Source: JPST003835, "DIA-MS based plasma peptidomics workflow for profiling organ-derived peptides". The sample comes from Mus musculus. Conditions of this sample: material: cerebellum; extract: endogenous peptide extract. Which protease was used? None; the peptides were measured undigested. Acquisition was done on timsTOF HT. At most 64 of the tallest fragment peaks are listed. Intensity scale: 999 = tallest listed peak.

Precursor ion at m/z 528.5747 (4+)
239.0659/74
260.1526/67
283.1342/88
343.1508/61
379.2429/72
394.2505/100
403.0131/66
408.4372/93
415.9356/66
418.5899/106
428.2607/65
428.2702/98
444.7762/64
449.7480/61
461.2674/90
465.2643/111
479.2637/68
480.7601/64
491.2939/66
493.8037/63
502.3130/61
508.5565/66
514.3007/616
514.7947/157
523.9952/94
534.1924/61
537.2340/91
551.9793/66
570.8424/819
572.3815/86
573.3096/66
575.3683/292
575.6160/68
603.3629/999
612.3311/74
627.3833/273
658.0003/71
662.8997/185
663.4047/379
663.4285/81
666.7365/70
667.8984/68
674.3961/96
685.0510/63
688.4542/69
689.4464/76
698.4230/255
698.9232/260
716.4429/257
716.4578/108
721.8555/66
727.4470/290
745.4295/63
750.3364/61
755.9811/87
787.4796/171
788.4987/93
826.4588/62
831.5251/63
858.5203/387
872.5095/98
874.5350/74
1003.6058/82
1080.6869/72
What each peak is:
727.4470 y6
428.2702 y7++
514.3007 y9++
570.8424 y10++
627.3833 y11++
418.5899 y11+++
662.8997 y12++
698.4230 y13++
666.7365 y18+++
603.3629 b5
716.4429 b6
787.4796 b7
394.2505 b7++
858.5203 b8
379.2429 y3-H2O
575.3683 a5
688.4542 a6
698.9232 y13++ iso1
Candidate: LRYGLLAAILGDKTTKKLH
Conf.: 99%
PTMs: none
Formula: C97H167N27O25
Calculated monoisotopic mass: 2110.2626 Da
Matched intensity: 58%
Cleavages seen: 9 of 18
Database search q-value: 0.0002
Measured neutral mass: 2110.270 Da
Order not fixed by the main ion series: R2-L5, G11-D12, T14-H19